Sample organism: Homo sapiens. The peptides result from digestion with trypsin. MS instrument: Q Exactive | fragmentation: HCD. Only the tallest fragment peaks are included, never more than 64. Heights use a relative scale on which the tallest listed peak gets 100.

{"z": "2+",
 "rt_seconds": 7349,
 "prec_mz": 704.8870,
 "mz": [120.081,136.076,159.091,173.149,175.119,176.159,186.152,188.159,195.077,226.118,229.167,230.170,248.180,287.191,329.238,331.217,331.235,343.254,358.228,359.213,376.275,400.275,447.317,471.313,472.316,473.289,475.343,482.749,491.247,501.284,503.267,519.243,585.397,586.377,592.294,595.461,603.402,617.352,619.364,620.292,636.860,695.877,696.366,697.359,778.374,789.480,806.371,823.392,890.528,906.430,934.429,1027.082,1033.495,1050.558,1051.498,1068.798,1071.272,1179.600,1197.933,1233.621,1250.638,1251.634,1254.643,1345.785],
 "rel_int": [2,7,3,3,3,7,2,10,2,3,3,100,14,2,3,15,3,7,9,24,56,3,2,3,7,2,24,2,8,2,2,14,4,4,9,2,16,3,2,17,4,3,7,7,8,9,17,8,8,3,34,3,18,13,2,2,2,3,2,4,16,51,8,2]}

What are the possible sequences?
1. [TMT6plex]-EC[Carbamidomethyl]TWQVK[TMT6plex]	0.99

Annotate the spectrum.
ion	m/z
y1	376.275
y2	475.343
y3	603.402
y4	789.480
y5	890.528
y6	1050.558
b1	359.213
b2	519.243
b3	620.292
b4	806.371
b5	934.429
b6	1033.495
y3-17	586.377
a1	331.217
a2	491.247
a3	592.294
a4	778.374
a5	906.430
prec-18^2+	695.877
prec-17^2+	696.366
immonium W	159.091
tag ion	230.170

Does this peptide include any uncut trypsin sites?
Zero missed sites.

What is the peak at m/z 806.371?
The ion at m/z 806.371 is b4, corresponding to the first 4 residues (ECTW), charge 1+.